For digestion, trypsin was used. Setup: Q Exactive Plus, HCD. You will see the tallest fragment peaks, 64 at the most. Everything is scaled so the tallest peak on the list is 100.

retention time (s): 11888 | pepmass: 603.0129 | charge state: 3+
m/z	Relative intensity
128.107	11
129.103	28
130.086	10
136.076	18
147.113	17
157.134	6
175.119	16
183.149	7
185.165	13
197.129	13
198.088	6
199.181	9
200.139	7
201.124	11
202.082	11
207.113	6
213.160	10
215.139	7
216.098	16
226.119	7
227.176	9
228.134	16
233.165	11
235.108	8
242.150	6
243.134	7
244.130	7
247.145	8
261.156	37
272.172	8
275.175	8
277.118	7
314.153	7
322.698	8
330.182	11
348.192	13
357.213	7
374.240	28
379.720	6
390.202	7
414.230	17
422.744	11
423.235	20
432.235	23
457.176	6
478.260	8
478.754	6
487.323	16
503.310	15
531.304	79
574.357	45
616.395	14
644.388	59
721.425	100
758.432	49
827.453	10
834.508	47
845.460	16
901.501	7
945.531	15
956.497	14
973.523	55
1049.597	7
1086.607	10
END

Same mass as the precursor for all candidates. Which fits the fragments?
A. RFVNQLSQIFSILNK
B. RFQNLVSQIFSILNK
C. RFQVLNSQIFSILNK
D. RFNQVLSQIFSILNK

(C)
Matching b and y ions: 14 for A, 16 for B, 18 for C and 14 for D.

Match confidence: 0.99
Fragment annotation: 129.103 y1-H2O, 130.086 y1-NH3, 147.113 y1, 185.165 int VL-CO, 198.088 int SQ-H2O, 199.181 int IL-CO, 200.139 int QV-CO, 201.124 int SI, 202.082 int NS, 207.113 int FS-CO, 213.160 int VL, 216.098 int SQ, 227.176 int IL, 228.134 int QV, 235.108 int FS, 242.150 int QI, 244.130 y2-NH3, 261.156 y2, 322.698 b5++, 330.182 int IFS-H2O, 348.192 int IFS, 357.213 y3-NH3, 374.240 y3, 379.720 b6++, 414.230 b3-H2O, 423.235 b7++, 432.235 b3, 478.260 b8-H2O++, 478.754 b8-NH3++, 487.323 y4, 503.310 a4, 531.304 b4, 574.357 y5, 616.395 a5, 644.388 b5, 721.425 y6, 758.432 b6, 827.453 b7-H2O, 834.508 y7, 845.460 b7, 945.531 a8, 956.497 b8-NH3, 973.523 b8, 1049.597 y9, 1086.607 b9